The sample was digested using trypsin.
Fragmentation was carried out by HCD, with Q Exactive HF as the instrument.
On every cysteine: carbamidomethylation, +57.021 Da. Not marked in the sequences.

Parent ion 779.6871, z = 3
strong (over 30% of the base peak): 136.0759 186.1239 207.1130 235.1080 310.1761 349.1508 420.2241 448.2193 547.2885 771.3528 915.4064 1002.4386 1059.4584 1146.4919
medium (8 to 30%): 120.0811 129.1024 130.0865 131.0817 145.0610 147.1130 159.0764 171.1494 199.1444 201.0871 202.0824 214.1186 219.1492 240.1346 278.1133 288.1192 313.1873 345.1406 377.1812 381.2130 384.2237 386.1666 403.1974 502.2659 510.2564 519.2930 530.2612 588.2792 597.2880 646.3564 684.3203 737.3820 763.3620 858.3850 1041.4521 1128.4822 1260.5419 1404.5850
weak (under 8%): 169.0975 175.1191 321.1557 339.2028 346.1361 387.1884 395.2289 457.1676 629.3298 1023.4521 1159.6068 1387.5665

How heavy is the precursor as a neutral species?
2336.039 Da = 3 × (m/z − 1.00728).

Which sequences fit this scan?
1. AYNVVVSAEGSNSGSGSSSSEAYK (0.99)

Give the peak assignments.
b(3) 349.1508, b(4) 448.2193, y(9) 915.4064, a(2) 207.1130, y(11) 1059.4584, immonium Y 136.0759, b(5) 547.2885, y(10) 1002.4386, y(12) 1146.4919, b(2) 235.1080, y(7) 771.3528, internal-NV-28 186.1239, a(4) 420.2241, y(2) 310.1761, y(8) 858.3850, y(1) 147.1130, y(6) 684.3203, y(3) 381.2130, internal-YN 278.1133, internal-NVV 313.1873, internal-NV 214.1186, y(5) 597.2880, b(6) 646.3564, internal-SN 202.0824, internal-SA-28 131.0817, internal-SA 159.0764, internal-VV 199.1444, y(15) 1404.5850, internal-SAE 288.1192, b(5)-17 530.2612, y(4) 510.2564, y(1)-18 129.1024, y(1)-17 130.0865, y(13) 1260.5419, internal-YNV 377.1812, y(12)-18 1128.4822, a(5) 519.2930, internal-AE 201.0871, internal-VV-28 171.1494, internal-SAEG 345.1406, internal-GS 145.0610, y(11)-18 1041.4521, internal-VSAE 387.1884, b(6)-17 629.3298, y(15)-17 1387.5665, internal-GSNS 346.1361, a(3) 321.1557

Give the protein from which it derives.
Protein PLASTID TRANSCRIPTIONALLY ACTIVE 16, chloroplastic (PTAC16, Q9STF2, Arabidopsis thaliana), residues 272 to 295 (shared; other genes: 1).

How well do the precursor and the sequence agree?
Theory gives m/z 779.6874; the error is then -0.4 ppm.

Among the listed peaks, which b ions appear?
b2, b3, b4, b5 and b6.